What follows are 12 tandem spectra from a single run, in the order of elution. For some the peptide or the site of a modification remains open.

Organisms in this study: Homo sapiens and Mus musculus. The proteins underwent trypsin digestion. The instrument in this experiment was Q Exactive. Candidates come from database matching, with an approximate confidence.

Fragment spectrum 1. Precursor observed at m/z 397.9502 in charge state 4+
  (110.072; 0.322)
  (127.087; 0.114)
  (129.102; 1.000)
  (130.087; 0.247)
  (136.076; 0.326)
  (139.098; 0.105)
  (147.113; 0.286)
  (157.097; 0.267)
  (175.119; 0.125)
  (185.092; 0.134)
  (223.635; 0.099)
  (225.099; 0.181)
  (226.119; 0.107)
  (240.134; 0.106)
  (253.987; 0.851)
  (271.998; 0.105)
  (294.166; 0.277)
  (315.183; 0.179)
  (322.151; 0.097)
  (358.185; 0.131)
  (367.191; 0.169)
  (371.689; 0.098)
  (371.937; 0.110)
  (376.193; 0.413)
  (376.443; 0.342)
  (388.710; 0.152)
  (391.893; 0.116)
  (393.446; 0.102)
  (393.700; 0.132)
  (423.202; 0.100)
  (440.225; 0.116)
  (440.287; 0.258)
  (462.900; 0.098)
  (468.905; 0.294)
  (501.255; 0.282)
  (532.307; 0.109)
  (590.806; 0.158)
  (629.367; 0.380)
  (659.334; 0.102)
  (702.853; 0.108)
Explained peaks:
- y1 +K, 147.113
- y4 +QKE, 532.307
- y5 +P, 629.367
- y5²⁺, 315.183
- y9²⁺, 590.806
- y10²⁺ +H, 659.334
- y11²⁺ +S, 702.853
- y11³⁺, 468.905
- y12³⁺ +P, 501.255
- y12⁴⁺, 376.193
- b2 +SP, 185.092
- y1-H2O, 129.102
- y1-NH3, 130.087
- a2, 157.097
- precursor-H2O⁴⁺, 393.446
- precursor-NH3⁴⁺, 393.700
- internal-PSH, 322.151
- H immonium, 110.072
- Y immonium, 136.076
- y12⁴⁺ isotope, 376.443
Putative peptide: SPSHMEKYPQKEK
Certainty: 99%
Matched intensity: 61%
Bond coverage: 7 of 12
From protein: Beta/gamma crystallin domain-containing protein 1 (CRYBG1, Q9Y4K1)

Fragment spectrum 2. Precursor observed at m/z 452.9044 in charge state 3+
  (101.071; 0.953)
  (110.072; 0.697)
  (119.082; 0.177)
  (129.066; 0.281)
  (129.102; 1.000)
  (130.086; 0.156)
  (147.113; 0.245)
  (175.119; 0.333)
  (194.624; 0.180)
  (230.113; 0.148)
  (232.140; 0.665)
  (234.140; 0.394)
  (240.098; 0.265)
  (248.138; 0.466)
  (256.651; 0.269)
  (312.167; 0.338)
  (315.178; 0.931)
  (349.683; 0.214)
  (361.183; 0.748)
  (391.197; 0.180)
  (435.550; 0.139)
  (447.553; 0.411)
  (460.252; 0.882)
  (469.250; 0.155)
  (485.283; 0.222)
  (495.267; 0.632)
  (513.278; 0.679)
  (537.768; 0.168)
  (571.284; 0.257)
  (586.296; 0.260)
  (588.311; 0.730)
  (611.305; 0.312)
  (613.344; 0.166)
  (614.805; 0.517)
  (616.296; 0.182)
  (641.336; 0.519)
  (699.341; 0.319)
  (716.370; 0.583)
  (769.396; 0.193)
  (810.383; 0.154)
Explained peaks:
- y1 +R, 175.119
- y2 +G, 232.140
- y3 +E, 361.183
- y4 +V, 460.252
- y5 +Q, 588.311
- y6 +Q, 716.370
- b3 +RTG, 315.178
- b5 +PT, 513.278
- b6 +Q, 641.336
- b7 +Q, 769.396
- y5-NH3, 571.284
- y6-NH3, 699.341
- y6-H2O²⁺, 349.683
- b5-H2O, 495.267
- b5-H2O²⁺, 248.138
- b6-H2O²⁺, 312.167
- a5, 485.283
- a6, 613.344
- internal-TQ, 230.113
- Q immonium, 101.071
Putative peptide: RTGPTQQQVEGR
Certainty: 99%
Matched intensity: 62%
Bond coverage: 8 of 11
From protein: MAPK regulated corepressor interacting protein 2 (MCRIP2, Q9BUT9)

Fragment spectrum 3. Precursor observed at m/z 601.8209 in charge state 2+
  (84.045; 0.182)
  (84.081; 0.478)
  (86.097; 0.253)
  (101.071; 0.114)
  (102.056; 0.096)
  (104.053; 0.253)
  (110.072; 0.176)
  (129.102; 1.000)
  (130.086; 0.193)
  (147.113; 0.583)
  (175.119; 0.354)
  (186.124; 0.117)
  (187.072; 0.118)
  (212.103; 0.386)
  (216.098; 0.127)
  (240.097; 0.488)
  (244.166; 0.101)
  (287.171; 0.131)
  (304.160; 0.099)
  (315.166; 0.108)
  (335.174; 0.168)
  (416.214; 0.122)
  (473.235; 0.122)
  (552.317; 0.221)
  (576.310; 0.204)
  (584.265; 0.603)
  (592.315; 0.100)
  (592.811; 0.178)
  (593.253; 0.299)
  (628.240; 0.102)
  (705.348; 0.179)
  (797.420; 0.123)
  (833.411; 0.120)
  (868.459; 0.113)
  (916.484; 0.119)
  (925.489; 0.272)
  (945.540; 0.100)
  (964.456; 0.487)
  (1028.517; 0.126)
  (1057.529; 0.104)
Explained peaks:
- y1 +K, 147.113
- y3 +GM, 335.174
- b9, 797.420
- b10 +A, 868.459
- b11 +G, 925.489
- y1-H2O, 129.102
- y1-NH3, 130.086
- precursor-H2O²⁺, 592.811
- E-H2O immonium, 84.045
- K-NH3 immonium, 84.081
- L/I immonium, 86.097
- E immonium, 102.056
- M immonium, 104.053
Putative peptide: LRGEAAAGAAGMK
Certainty: 90%
Matched intensity: 42%
Bond coverage: 4 of 12
From protein: Kinesin light chain 3 (KLC3, Q6P597)

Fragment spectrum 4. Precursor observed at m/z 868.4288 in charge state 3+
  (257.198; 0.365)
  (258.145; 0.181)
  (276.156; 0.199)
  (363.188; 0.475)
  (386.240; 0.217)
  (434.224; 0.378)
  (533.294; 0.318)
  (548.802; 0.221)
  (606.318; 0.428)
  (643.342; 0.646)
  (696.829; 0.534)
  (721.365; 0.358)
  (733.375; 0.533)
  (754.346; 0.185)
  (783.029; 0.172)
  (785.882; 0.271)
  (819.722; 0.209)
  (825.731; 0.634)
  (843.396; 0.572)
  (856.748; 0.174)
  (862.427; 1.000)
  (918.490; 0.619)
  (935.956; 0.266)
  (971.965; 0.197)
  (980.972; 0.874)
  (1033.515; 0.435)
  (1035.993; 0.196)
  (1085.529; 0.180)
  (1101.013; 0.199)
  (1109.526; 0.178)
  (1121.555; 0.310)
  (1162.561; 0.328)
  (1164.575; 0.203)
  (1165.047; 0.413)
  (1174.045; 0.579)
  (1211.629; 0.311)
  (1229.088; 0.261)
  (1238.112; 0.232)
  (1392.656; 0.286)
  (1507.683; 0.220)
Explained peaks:
- y15²⁺, 843.396
- y21²⁺, 1238.112
- y21³⁺, 825.731
- b7, 918.490
- b20²⁺, 1165.047
- b21²⁺ +Q, 1229.088
- y2-NH3, 258.145
- precursor-H2O³⁺, 862.427
Putative peptide: KYQQKLEQEENPGNDNTQLAQK
Certainty: 60%

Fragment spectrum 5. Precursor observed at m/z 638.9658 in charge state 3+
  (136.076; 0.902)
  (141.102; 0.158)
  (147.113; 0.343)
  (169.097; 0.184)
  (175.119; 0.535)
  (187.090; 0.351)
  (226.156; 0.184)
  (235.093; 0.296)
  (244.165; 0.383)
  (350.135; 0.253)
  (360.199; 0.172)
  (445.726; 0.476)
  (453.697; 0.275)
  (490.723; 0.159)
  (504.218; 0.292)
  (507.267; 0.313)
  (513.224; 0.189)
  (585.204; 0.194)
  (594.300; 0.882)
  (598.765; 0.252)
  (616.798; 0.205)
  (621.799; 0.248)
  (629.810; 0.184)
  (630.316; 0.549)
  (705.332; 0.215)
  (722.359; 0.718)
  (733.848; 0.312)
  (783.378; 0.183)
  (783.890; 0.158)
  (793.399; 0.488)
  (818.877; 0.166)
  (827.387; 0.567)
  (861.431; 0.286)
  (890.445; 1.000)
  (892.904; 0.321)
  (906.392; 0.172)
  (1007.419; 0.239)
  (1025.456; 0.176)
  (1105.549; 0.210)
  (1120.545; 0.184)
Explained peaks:
- y1 +R, 175.119
- y3 +AN, 360.199
- y4 +F, 507.267
- y5 +S, 594.300
- y6 +Q, 722.359
- y7 +A, 793.399
- y8 +P, 890.445
- y8²⁺, 445.726
- y10 +NT, 1105.549
- y11²⁺ +H, 621.799
- y13²⁺ +SH, 733.848
- y14²⁺ +V, 783.378
- b3 +EGY, 350.135
- b9, 1025.456
- b9²⁺, 513.224
- y6-NH3, 705.332
- b8-H2O, 906.392
- b8-H2O²⁺, 453.697
- b9-H2O, 1007.419
- b9-H2O²⁺, 504.218
- internal-PA-CO, 141.102
- internal-PA, 169.097
- Y immonium, 136.076
Putative peptide: EGYVSHHNTPAQSFANR
Certainty: 99%
Matched intensity: 64%
Bond coverage: 11 of 16
From protein: Protein FAM83B (FAM83B, Q5T0W9)

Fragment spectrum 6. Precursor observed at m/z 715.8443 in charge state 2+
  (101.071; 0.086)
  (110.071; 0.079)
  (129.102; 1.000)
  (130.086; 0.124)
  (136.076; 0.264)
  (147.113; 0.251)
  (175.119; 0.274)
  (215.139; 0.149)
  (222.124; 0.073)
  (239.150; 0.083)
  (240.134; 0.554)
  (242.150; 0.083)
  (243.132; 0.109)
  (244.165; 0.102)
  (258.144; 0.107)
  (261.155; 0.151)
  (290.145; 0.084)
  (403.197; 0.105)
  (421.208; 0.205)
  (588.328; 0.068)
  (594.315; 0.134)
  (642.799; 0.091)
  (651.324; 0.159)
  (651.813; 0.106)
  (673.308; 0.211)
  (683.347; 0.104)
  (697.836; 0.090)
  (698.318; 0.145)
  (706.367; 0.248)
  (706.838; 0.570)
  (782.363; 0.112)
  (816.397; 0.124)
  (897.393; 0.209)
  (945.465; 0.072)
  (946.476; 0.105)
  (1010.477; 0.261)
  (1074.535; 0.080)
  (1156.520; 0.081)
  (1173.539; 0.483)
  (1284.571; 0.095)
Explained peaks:
- y1 +K, 147.113
- y8, 1010.477
- y9 +Y, 1173.539
- b2 +KE, 258.144
- b3 +Y, 421.208
- b10, 1284.571
- y1-H2O, 129.102
- y1-NH3, 130.086
- y9-NH3, 1156.520
- b2-H2O, 240.134
- b3-H2O, 403.197
- precursor-H2O²⁺, 706.838
- Y immonium, 136.076
Putative peptide: KEYTMGWMKEK
Certainty: 80%
Other possibilities: EKYTMGWMKEK 5%
The order of two neighbouring residues is in doubt.

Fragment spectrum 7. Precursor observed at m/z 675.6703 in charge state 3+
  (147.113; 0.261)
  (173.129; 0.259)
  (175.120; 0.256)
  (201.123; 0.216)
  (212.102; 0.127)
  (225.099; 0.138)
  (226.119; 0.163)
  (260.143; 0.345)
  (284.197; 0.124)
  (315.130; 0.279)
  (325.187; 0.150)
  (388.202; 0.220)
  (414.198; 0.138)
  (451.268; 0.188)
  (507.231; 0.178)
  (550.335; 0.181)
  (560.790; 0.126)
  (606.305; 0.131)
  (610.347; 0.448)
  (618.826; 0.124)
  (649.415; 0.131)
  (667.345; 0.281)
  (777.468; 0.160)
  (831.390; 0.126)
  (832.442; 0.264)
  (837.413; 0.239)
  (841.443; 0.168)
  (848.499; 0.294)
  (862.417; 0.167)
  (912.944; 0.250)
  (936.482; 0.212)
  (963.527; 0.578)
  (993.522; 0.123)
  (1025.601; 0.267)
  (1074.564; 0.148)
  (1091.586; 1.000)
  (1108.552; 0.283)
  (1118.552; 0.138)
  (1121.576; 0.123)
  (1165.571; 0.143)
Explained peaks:
- y1 +R, 175.120
- y4 +MSN, 507.231
- y5 +V, 606.305
- y10, 1165.571
- y15²⁺, 862.417
- y16²⁺ +T, 912.944
- b2 +VT, 201.123
- a2, 173.129
Putative peptide: VTTTENTIKENSTVMSNR
Certainty: 90%
Matched intensity: 18%
Bond coverage: 6 of 17
From protein: Very large A-kinase anchor protein (CRYBG3, Q68DQ2)

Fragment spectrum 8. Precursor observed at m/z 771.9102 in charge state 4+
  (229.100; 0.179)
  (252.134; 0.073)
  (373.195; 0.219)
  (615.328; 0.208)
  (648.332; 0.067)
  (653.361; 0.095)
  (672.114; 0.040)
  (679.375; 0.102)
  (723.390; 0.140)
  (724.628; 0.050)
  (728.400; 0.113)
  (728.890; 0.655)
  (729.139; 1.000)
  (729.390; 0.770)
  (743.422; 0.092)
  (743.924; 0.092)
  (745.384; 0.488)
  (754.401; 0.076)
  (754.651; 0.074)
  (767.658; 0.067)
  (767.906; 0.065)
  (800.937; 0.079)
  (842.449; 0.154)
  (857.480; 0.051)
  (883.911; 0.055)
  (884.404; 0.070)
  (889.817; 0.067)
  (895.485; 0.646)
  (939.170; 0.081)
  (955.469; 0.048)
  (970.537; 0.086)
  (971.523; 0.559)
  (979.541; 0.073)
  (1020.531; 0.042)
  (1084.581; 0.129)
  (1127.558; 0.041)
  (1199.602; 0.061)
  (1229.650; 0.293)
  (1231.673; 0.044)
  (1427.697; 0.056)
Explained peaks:
- y6, 648.332
- y7 +P, 745.384
- y7²⁺, 373.195
- y12, 1229.650
- y12²⁺, 615.328
- y13²⁺ +K, 679.375
- y14²⁺ +K, 743.422
- y15²⁺ +D, 800.937
- y16²⁺ +I, 857.480
- y18²⁺ +PF, 979.541
- y18³⁺, 653.361
- y25³⁺, 895.485
- y26³⁺ +M, 939.170
- y27³⁺ +P, 971.523
- y27⁴⁺, 728.890
- b11, 1127.558
- y18-H2O²⁺, 970.537
- b3-H2O, 252.134
- precursor-NH3⁴⁺, 767.658
- internal-PM, 229.100
- y27⁴⁺ isotope, 729.139
- y27⁴⁺ 2nd isotope, 729.390
- y14²⁺ isotope, 743.924
- precursor-NH3⁴⁺ isotope, 767.906
Putative peptide: ATPMPSRPSTTPFIDKKPTSAKPSSTTPR
Certainty: 90%
Matched intensity: 83%
Bond coverage: 11 of 28
From protein: Microtubule-associated protein 4 (MAP4, P27816)

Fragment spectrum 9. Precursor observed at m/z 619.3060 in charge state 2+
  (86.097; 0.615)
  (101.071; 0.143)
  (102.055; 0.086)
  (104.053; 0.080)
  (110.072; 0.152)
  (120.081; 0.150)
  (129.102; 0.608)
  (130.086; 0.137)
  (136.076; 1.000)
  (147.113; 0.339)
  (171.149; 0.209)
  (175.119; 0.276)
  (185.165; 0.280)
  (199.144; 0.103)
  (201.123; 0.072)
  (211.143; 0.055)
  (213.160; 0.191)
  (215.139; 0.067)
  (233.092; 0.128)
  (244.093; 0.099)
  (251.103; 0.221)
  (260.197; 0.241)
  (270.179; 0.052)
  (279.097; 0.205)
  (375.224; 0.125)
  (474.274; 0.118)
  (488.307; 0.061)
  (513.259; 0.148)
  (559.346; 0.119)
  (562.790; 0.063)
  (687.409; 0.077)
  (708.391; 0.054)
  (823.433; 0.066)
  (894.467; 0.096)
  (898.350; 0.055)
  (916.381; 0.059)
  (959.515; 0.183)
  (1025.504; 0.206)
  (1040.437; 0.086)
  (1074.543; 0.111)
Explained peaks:
- y1 +K, 147.113
- y2 +L, 260.197
- y3 +D, 375.224
- y4 +L, 488.307
- y5 +A, 559.346
- y6 +Q, 687.409
- y9 +GSQ, 959.515
- y10 +D, 1074.543
- b2 +YD, 279.097
- y1-H2O, 129.102
- y1-NH3, 130.086
- a2, 251.103
- L/I immonium, 86.097
- Q immonium, 101.071
- Y immonium, 136.076
Putative peptide: YDGSQQALDLK
Certainty: 99%
Matched intensity: 59%
Bond coverage: 8 of 10
From protein: Nuclear RNA export factor 1 (NXF1, Q9UBU9)

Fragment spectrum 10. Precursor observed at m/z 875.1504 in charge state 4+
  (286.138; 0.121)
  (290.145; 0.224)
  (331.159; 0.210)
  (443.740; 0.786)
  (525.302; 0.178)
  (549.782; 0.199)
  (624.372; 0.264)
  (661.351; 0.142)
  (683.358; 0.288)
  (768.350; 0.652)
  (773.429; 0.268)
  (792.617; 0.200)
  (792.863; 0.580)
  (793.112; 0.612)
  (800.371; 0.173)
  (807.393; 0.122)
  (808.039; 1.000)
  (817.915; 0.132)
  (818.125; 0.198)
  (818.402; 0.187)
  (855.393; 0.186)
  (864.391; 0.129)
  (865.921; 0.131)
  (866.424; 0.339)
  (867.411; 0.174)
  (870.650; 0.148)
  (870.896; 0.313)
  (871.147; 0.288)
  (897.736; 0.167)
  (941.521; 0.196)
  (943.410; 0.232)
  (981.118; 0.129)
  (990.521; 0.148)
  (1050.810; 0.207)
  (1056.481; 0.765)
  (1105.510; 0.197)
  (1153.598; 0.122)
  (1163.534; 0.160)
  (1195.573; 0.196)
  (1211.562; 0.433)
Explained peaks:
- y2 +DR, 290.145
- y7²⁺, 443.740
- y9²⁺ +PD, 549.782
- y14²⁺, 800.371
- y20³⁺, 768.350
- y24³⁺, 897.736
- y25³⁺ +H, 943.410
- y26³⁺ +L, 981.118
- y28³⁺ +PE, 1056.481
- b4, 331.159
- b8, 807.393
- b12, 1195.573
- precursor-H2O⁴⁺, 870.650
- precursor-NH3⁴⁺, 870.896
- precursor-NH3⁴⁺ isotope, 871.147
Putative peptide: GTATPELHTATDYRDGPDGNSNEPDTRPLEDR
Certainty: 90%
Matched intensity: 41%
Bond coverage: 9 of 31
From protein: A-kinase anchor protein 13 (AKAP13, Q12802)

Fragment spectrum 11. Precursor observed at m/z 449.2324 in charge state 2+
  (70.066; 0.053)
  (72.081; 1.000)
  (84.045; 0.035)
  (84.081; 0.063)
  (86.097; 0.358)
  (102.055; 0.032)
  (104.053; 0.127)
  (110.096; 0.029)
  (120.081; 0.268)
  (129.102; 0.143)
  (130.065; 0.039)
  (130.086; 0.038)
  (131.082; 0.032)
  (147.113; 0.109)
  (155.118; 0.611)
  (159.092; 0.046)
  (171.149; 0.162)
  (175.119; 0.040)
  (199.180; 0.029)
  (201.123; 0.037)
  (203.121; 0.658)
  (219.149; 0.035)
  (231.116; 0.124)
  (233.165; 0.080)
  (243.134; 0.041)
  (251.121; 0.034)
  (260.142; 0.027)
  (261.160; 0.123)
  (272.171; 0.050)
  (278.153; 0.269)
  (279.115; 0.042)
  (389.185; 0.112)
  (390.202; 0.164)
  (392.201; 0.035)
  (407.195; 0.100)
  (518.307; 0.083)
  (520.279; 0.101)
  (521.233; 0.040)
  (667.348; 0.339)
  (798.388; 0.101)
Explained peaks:
- y1 +K, 147.113
- y2 +M, 278.153
- y3 +E, 407.195
- y4 +L, 520.279
- y5 +F, 667.348
- y6 +M, 798.388
- b2 +VM, 231.116
- y1-H2O, 129.102
- y1-NH3, 130.086
- y2-H2O, 260.142
- y3-H2O, 389.185
- a2, 203.121
- internal-FL-CO, 233.165
- internal-LE, 243.134
- internal-MF-CO, 251.121
- internal-FL, 261.160
- internal-MF, 279.115
- internal-FLE, 390.202
- internal-MFL, 392.201
- V immonium, 72.081
- E-H2O immonium, 84.045
- K-NH3 immonium, 84.081
- L/I immonium, 86.097
- E immonium, 102.055
- M immonium, 104.053
- F immonium, 120.081
Putative peptide: VMFLEMK
Certainty: 99%
Matched intensity: 78%
Bond coverage: 6 of 6

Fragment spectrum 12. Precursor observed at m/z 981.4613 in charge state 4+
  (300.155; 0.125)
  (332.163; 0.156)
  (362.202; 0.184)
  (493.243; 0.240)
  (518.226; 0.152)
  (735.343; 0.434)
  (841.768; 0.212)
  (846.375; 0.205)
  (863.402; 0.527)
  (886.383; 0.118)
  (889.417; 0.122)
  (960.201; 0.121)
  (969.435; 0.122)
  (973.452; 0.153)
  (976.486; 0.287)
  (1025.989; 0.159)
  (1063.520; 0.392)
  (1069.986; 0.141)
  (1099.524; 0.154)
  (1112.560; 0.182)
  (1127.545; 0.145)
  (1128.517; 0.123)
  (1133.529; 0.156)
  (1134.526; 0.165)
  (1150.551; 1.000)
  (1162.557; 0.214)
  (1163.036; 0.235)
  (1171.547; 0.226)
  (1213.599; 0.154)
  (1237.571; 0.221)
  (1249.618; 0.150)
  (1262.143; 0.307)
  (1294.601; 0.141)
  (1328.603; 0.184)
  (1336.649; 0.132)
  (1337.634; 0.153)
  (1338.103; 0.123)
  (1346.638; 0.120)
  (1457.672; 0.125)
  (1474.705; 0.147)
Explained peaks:
- y3 +QSK, 362.202
- y4 +M, 493.243
- y6 +NQ, 735.343
- y7 +Q, 863.402
- y8 +I, 976.486
- y9 +S, 1063.520
- y10 +S, 1150.551
- y11 +V, 1249.618
- y12 +S, 1336.649
- b3 +SMI, 332.163
- b5 +GE, 518.226
- b19²⁺, 969.435
- b20²⁺ +L, 1025.989
- b21²⁺ +F, 1099.524
- b23²⁺ +SG, 1171.547
- y7-NH3, 846.375
- y10-NH3, 1133.529
- b22-NH3²⁺, 1134.526
- b23-NH3²⁺, 1163.036
- b26-H2O²⁺, 1328.603
- internal-IGE, 300.155
Putative peptide: SMIGEPTNFVHTAHVGSGDLFSGMNSVSSIQNQMQSK
Certainty: 90%
Matched intensity: 64%
Bond coverage: 15 of 36
From protein: CDC42 small effector protein 2 (CDC42SE2, Q9NRR3)